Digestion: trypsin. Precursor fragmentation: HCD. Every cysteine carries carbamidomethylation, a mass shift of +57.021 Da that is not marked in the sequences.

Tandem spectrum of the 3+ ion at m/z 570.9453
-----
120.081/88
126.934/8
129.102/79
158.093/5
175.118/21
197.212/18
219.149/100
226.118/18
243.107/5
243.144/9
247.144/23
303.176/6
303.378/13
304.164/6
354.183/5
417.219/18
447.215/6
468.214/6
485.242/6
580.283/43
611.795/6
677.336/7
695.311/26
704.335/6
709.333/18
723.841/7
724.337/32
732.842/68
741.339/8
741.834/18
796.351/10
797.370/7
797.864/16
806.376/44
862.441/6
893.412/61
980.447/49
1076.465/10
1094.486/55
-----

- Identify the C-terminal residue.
  R (arginine).

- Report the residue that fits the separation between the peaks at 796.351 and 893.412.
  Observed 97.061, residue mass 97.053, matched to proline (P).

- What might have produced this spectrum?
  {"VFGANKNSPTDYNGAR": "99%"}

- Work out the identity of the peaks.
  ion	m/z
imm(F)	120.081
y1-NH3+	158.093
y1+	175.118
a2+	219.149
internal GAN	243.107
internal NK	243.144
b2+	247.144
y3+	303.176
b3+	304.164
y4+	417.219
y8++	447.215
y5+	580.283
y11++	611.795
y6+	695.311
y13++	704.335
y14-H2O++	723.841
b14-H2O++	724.337
y14++	732.842
y7+	796.351
y15-H2O++	797.370
y15-NH3++	797.864
y15++	806.376
y8+	893.412
y9+	980.447
y10-H2O+	1076.465
y10+	1094.486

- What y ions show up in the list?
  y1, y3, y4, y5, y6, y7, y8, y9, y10, y11, y13, y14 and y15.